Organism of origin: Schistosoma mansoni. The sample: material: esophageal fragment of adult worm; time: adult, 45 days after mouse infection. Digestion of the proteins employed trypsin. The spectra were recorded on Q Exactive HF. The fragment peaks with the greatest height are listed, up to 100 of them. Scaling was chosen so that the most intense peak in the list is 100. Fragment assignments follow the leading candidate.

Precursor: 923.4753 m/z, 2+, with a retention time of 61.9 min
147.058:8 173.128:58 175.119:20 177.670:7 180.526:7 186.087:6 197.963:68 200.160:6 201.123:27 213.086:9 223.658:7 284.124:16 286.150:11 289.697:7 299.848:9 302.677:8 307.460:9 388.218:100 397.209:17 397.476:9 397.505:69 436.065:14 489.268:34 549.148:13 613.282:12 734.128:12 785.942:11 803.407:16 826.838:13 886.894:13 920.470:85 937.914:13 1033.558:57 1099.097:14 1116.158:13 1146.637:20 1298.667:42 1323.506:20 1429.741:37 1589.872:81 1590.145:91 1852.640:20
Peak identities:
m/z 388.218: y4
m/z 489.268: y5 +T
m/z 920.470: y10
m/z 1033.558: y11 +I
m/z 1146.637: y12 +L
m/z 1429.741: y15 +PDA
m/z 201.123: b2 +SL
m/z 173.128: a2
m/z 284.124: int. PDA
m/z 397.209: int. PDAL
Possible peptides: {"SLTDPDALISSSGLTPGSK": "90%"}
Elemental formula: C78H132N20O31
Monoisotopic mass: 1844.9367 Da
Cleavages seen: 7 of 18
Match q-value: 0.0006
Neutral mass: 1844.936 Da
Stretches of unproven order: S1-L2, T3-D4, P5-A7, S10-L14, P16-K19